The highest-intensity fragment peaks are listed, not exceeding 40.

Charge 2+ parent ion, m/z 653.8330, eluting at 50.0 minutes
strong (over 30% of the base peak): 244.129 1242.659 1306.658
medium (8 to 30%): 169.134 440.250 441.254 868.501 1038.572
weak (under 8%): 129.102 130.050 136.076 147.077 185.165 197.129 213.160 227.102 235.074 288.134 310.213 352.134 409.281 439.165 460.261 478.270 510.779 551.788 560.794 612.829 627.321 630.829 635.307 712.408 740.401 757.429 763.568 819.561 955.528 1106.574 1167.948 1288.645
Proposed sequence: AEGVRNIKSM[+15.9949]W
Certainty: 0.90
Molecular formula: C56H91N17O17S
Matched intensity: 36%
Bond coverage: 6 of 10
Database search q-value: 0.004
From protein: Caldesmon (CALD1, Q05682)
Organism: Homo sapiens
Precursor neutral mass: 1305.651 Da
Order taken from the database: A1-E2, G3-N6
Annotated peaks: 352.134 y2 +M[+15.9949]W, 439.165 y3 +S, 1106.574 y9, 627.321 b6, 740.401 b7 +I, 868.501 b8 +K, 955.528 b9 +S, 478.270 b9^2+, 551.788 b10^2+ +M[+15.9949], 288.134 y2-CH4SO, 1038.572 b10-CH4SO, 712.408 a7, 1306.658 prec

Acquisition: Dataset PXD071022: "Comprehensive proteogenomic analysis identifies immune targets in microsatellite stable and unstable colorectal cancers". The material is from Homo sapiens. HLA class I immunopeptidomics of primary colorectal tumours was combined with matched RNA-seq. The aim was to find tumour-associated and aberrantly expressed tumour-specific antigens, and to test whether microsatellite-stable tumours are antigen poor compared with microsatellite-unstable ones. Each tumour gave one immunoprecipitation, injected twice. Experimental condition: material: primary tumor tissue (rectum); clinical group: rectum adenocarcinoma; extract: HLA class I peptides (W6/32 immunoprecipitation). Measurement was carried out with no protease digestion. The data come from Orbitrap Ascend.